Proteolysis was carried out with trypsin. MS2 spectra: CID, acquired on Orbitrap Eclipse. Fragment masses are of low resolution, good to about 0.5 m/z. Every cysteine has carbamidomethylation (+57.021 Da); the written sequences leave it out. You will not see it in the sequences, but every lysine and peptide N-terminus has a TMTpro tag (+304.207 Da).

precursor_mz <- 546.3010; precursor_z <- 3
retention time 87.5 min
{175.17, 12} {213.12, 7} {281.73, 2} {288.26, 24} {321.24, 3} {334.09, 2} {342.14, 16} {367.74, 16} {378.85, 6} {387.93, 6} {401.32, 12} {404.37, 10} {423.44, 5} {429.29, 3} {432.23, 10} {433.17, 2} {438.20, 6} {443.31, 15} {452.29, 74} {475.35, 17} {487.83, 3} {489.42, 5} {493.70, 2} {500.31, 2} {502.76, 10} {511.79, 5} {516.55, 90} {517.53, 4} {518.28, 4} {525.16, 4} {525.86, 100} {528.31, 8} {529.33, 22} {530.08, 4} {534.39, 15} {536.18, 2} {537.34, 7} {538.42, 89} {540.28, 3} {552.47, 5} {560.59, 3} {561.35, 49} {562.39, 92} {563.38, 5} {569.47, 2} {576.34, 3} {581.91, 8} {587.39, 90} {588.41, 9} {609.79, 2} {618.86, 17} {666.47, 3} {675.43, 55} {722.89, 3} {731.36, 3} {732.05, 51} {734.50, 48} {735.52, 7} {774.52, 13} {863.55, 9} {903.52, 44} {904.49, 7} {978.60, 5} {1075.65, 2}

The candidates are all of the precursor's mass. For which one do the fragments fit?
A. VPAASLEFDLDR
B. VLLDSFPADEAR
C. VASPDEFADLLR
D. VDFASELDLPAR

Answer: C
Count the b and y ions that match: 3 for A, 5 for B, 19 for C and 3 for D.

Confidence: 0.99
Marked peaks: b7^2 525.86 | b3 562.39 | y5 587.39 | y4 516.55 | y9^2 538.42 | b6^2 452.29 | b10^2 675.43 | b11^2 732.05 | b8^2 561.35 | y6 734.50 | b6 903.52 | y2 288.26 | y9-H2O^2 529.33 | b9^2 618.86 | b2 475.35 | y6^2 367.74 | a3 534.39 | b6-H2O^2 443.31 | b5 774.52 | y1 175.17 | y3 401.32 | y7^2 432.23 | b1 404.37 | y5 M+1 588.41 | y7 863.55 | y10^2 581.91 | y6 M+1 735.52 | b6 M+1 904.49 | y8 978.60 | b8-H2O^2 552.47 | b3 M+1 563.38 | y4 M+1 517.53 | b11-H2O^2 722.89 | b10-H2O^2 666.47 | y5-H2O 569.47 | y9 1075.65